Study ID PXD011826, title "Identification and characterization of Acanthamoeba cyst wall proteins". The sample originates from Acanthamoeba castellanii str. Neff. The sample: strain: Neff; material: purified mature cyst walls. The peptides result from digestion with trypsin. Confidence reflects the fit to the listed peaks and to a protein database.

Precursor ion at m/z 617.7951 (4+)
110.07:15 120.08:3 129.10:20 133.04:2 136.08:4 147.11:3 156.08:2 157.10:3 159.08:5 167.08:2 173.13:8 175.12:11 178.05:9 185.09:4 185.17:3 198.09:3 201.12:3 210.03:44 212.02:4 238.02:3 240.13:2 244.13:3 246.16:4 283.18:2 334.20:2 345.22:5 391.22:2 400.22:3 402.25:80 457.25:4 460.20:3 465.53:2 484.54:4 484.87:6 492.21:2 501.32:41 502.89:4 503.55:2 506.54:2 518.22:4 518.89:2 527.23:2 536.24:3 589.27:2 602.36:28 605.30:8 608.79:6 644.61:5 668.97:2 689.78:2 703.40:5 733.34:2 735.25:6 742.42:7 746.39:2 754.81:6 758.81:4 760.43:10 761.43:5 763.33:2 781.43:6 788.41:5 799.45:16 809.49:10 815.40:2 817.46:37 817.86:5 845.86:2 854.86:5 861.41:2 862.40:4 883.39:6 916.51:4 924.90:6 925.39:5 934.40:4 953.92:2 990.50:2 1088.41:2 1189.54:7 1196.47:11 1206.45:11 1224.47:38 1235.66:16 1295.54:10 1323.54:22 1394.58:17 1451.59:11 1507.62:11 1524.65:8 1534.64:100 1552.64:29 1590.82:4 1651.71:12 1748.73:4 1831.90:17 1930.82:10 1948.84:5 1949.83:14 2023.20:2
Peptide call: KDTDC(cam)N(deam)GHGTHVAGTVGGTTVGVAR (0.95)
Monoisotopic mass: 2467.1510 Da
Error: +0.1 ppm
Intensity explained: 71%
Bonds covered: 17 of 24
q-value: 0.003
Order not fixed by the main ion series: K1-D2, T3-D4, C5-N6, G7-H11
Assigned peaks: b15-H2O = 1534.64; y4 = 402.25; y5 = 501.32; b11 = 1224.47; y9 = 817.46; b15 = 1552.64; y6 = 602.36; b12 = 1323.54; internal VG-CO = 129.10; b13 = 1394.58; y20-NH3 = 1831.90; y9-H2O = 799.45; immonium H = 110.07; b20-H2O = 1949.83; b16 = 1651.71; b14 = 1451.59; y1 = 175.12; b11-H2O = 1206.45; a12 = 1295.54; y8 = 760.43; a15 = 1524.65; internal TV-CO = 173.13; y8-H2O = 742.42; b18(2+) = 883.39; b6 = 735.25; b19-H2O(2+) = 924.90; b19-NH3(2+) = 925.39; y3 = 345.22; internal GT = 159.08; b17(2+) = 854.86; y7 = 703.40; b16-NH3(2+) = 817.86; b15(3+) = 518.22; b18-NH3 = 1748.73; y2 = 246.16; y10 = 916.51; b14(3+) = 484.54; y9-H2O(2+) = 400.22; internal TV = 201.12; b4 = 460.20; internal VG = 157.10; b2 = 244.13; b17-H2O(2+) = 845.86; b13(3+) = 465.53; b18(3+) = 589.27; immonium C(cam) = 133.04